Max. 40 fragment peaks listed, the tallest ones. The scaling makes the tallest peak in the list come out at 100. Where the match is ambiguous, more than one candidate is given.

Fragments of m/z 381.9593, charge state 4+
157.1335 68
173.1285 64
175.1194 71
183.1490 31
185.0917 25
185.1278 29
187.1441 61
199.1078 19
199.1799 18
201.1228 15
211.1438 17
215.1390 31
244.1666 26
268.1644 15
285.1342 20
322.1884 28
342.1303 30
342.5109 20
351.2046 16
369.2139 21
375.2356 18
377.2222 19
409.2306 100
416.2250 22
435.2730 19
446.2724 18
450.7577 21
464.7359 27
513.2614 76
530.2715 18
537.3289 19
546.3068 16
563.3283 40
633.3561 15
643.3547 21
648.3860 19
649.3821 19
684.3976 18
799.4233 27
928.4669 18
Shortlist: {"AITTLPEDFKPHR": "high, 99%"}
Mods: none; Formula: C69H109N19O20; Theoretical neutral mass: 1523.8096 Da; Precursor mass error: -1.0 ppm; Matched intensity: 58%; Backbone bonds with an ion: 8 of 12; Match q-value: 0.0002; Residues the ladder does not order: A1-I2, T3-L5, P11-H12
Peak identities: y3 (409.2306) | y8 2+ (513.2614) | y1 (175.1194) | a2 (157.1335) | IT-CO internal (187.1441) | IT internal (215.1390) | LP-CO internal (183.1490) | PED internal (342.1303) | b2 (185.1278) | y6 (799.4233) | y7 2+ (464.7359) | b4-H2O (369.2139) | y8 3+ (342.5109) | y4 (537.3289) | y7 (928.4669) | y5 (684.3976) | LP internal (211.1438) | b3-H2O (268.1644)

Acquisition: Source species: Nicotiana benthamiana. The sample: material: leaf; treatment: biotin labelling; time: 30 min; extract: streptavidin enrichment of biotinylated proteins. Protease for the digest: trypsin. Instrument used: Q Exactive. Fragmentation used: HCD.